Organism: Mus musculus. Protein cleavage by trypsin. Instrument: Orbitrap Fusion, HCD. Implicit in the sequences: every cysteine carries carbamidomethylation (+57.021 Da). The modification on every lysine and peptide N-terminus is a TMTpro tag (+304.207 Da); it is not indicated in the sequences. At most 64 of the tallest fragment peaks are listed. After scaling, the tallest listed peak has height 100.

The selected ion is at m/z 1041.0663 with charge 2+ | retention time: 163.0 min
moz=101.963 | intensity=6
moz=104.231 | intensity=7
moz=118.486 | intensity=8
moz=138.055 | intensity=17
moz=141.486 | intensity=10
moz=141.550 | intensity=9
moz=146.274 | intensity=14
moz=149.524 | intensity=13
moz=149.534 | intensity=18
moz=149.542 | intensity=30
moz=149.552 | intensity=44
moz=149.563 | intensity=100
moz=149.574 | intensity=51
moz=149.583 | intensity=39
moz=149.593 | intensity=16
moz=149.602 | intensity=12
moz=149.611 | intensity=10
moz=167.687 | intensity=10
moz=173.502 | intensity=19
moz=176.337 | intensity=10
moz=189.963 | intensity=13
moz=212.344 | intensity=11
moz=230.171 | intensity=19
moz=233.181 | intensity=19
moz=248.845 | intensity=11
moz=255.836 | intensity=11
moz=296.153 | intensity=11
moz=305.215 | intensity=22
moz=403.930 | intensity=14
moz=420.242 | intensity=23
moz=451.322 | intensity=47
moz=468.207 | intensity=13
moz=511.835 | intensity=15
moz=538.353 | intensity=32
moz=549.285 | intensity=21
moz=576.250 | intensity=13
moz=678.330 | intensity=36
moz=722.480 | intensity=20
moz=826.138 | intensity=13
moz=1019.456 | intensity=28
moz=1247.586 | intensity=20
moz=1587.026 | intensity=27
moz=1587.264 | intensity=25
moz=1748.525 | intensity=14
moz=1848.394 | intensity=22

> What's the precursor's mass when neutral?
2080.118 Da, i.e. (m/z − 1.00728) × 2.

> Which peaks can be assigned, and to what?
451.322 y1+, 678.330 b3+, 538.353 y2+, 1019.456 b6+, 420.242 b1+, 305.215 tag ion, 549.285 b2+, 722.480 y4+

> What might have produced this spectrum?
1. DEEPEDINIAISK (0.99)

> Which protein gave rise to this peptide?
Keratinocyte-associated transmembrane protein 2 (Kct2, Q8K201), residues 154 to 166 (other genes whose proteins hold it: 1).

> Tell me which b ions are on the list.
b1, b2, b3 and b6.

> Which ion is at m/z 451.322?
The peak at m/z 451.322 is the ion y1+, which here means the last residue (K), charge 1+.